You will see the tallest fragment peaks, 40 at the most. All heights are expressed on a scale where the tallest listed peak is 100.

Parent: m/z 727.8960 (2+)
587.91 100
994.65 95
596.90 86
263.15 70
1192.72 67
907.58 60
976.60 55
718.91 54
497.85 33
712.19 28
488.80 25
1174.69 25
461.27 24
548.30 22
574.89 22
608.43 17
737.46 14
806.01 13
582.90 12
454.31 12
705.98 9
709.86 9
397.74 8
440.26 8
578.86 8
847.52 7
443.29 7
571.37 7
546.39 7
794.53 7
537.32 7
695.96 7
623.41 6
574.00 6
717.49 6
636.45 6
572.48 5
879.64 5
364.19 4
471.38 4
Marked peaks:
- y2+, 263.15
- y3+, 364.19
- b6++, 397.74
- b7++ or b3-NH3+, 454.31
- y4+, 461.27
- b3+, 471.38
- b8-H2O++, 488.80
- b8++, 497.85
- b9++, 546.39
- y5+, 548.30
- b10++, 596.90
- b4+, 608.43
- parent-H2O++, 718.91
- b5+, 737.46
- b6+, 794.53
- y8+, 847.52
- a7+, 879.64
- b7+, 907.58
- b8-H2O+, 976.60
- b8+, 994.65
- b10-H2O+, 1174.69
- b10+, 1192.72
Best match: [TMT6plex]-LGAHEGLSPTPF
Estimated probability: 99%
Not ruled out: none found
Formula: C64[13C]4H104N15[15N]O19; Calculated monoisotopic mass: 1453.7768 Da; Mass error: +0.4 ppm; Share of listed intensity explained: 73%; Bond coverage: 8 of 11; Organism: Homo sapiens; Precursor neutral mass: 1453.777 Da; Specificity: one end was not made by the enzyme; Order taken from the database: L1-A3, P11-F12

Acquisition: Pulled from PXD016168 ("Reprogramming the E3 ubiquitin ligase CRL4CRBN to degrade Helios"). Sampled organism(s): Homo sapiens. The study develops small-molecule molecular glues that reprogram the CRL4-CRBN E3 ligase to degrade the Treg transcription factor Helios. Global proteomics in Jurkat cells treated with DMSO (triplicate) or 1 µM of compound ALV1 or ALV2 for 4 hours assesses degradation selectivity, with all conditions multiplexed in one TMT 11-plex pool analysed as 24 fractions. The sample: run type: fraction series; strain: Jurkat; material: cells; health: T-cell acute lymphoblastic leukemia cell line; time: 4 hours; tmt channels: vehicle (DMSO) x3, ALV1 1 µM, ALV2 1 µM; fraction: 22. The enzyme used for digestion was trypsin. The mass spectrometer used was Orbitrap Fusion Lumos, with CID as the fragmentation method. The fragment scans are low resolution (about ±0.5 m/z).